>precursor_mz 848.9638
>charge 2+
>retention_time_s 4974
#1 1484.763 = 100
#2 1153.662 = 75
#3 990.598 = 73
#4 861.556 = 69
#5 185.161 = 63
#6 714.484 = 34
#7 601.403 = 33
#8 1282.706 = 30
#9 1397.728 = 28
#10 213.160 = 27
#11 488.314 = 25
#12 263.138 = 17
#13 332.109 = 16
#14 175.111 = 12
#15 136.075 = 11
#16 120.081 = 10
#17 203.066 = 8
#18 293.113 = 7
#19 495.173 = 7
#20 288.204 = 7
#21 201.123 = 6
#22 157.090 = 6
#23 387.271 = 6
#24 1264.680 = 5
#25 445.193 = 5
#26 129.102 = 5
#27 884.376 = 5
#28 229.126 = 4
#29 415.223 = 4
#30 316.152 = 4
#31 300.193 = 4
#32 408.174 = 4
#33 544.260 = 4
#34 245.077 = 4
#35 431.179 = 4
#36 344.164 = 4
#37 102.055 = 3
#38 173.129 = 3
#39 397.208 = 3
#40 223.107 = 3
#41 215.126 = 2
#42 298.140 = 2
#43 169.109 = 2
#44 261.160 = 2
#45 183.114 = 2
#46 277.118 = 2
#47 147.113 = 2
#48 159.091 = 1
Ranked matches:
- VLSDEYEFIITVLR (firm, 99%)
Monoisotopic mass: 1695.9083 Da | Error: +2.8 ppm | Share of listed intensity explained: 81% | Bonds covered: 11 of 13 | Measured neutral mass: 1695.913 Da | Residues the ladder does not order: V1-L2, L13-R14
Interpreted peaks:
y12 1484.76
y9 1153.66
y8 990.60
y7 861.56
y6 714.48
y5 601.40
y10 1282.71
y11 1397.73
b2 213.16
y4 488.31
SDE internal 332.11
imm(Y) 136.08
imm(F) 120.08
SD internal 203.07
EY internal 293.11
SDEY internal 495.17
y2 288.20
LS internal 201.12
y3 387.27
LSDE internal 445.19
b4 415.22
LSD internal 316.15
b3 300.19
b5 544.26
DE internal 245.08
imm(E) 102.06
LS-CO internal 173.13
b4-H2O 397.21
LSD-H2O internal 298.14
FI internal 261.16
LS-H2O internal 183.11
EF internal 277.12

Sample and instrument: Protease for the digest: trypsin.